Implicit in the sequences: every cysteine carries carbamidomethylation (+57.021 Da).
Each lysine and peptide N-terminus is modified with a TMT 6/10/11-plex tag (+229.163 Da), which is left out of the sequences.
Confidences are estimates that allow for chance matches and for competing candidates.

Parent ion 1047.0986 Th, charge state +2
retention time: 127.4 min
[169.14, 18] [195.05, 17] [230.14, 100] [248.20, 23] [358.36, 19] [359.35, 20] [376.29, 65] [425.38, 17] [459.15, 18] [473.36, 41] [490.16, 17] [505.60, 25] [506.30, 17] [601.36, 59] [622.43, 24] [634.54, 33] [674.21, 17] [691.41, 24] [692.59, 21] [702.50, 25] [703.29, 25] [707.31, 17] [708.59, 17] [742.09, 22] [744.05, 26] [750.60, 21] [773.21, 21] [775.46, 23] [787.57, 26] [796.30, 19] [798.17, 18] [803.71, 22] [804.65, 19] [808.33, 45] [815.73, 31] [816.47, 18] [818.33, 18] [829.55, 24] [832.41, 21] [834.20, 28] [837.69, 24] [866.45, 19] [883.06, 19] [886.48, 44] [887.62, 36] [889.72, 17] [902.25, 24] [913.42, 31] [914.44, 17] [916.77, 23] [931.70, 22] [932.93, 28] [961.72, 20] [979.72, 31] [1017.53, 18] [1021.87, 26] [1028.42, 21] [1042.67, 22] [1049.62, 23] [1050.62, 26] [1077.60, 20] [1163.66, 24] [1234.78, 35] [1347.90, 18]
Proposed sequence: QGADTLAYIALLEEK
Certainty: near certain, 99%
Other possibilities: none
Chemical formula: C89[13C]8H159N19[15N]2O29; Calculated monoisotopic mass: 2092.1822 Da; Bond coverage: 10 of 14; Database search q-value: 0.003; Species: Homo sapiens; Measured neutral mass: 2092.183 Da; Order not shown by the fragments: G2-D4, A10-L12
Matched peaks: 358.36: b_1+ | 359.35: y_1-NH3+ | 376.29: y_1+ | 505.60: y_2+ | 601.36: b_4+ | 634.54: y_3+ | 702.50: b_5+ | 787.57: a_6+ | 815.73: b_6+ | 886.48: b_7+ | 931.70: y_6+ | 1049.62: b_8+

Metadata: The sample material stems from Homo sapiens. Digestion: trypsin. Which instrument and fragmentation? Orbitrap Fusion and HCD. Low-resolution MS/MS; allow 0.5 m/z on fragment masses.